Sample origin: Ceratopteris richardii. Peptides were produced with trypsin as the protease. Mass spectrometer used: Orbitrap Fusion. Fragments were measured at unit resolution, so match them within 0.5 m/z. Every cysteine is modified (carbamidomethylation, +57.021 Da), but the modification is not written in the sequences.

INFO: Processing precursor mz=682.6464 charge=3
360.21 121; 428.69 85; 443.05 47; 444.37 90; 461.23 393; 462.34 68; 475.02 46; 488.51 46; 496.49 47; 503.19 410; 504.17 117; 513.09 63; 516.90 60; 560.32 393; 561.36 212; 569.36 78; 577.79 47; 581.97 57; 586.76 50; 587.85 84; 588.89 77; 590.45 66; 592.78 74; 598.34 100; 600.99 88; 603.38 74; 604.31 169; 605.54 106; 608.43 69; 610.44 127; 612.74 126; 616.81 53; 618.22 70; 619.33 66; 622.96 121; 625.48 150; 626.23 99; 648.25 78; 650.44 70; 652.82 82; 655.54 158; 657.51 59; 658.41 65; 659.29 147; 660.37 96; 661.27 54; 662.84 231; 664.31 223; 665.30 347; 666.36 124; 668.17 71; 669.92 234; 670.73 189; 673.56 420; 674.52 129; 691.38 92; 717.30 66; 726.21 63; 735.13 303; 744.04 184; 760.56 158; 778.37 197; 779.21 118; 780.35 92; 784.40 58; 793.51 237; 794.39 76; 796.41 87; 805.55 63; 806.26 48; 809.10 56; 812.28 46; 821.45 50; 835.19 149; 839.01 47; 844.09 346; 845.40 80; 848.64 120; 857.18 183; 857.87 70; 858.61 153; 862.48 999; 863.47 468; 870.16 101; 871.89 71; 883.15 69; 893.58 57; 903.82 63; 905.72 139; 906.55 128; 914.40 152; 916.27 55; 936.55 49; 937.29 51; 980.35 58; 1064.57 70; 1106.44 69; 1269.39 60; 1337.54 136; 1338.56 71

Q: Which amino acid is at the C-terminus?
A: Arginine (R).

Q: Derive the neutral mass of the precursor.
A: 2044.917 Da = 3 × (m/z − 1.00728).

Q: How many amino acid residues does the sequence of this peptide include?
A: Peptide length = 18 residues.

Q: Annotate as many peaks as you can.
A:
mz,ion
360.21,y(3)+
461.23,y(4)+
560.32,y(5)+
691.38,y(6)+
778.37,y(7)+
809.10,y(14)++
914.40,y(16)++
659.29,b(6)+
503.19,b(9)++
744.04,b(13)++
793.51,b(14)++
844.09,b(15)++
936.55,b(17)++
1337.54,b(12)-H2O+
735.13,b(13)-H2O++
462.34,y(4)+ 13C
779.21,y(7)+ 13C

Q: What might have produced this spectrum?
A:
  AFNPTQSEETYSMVTANR (99%)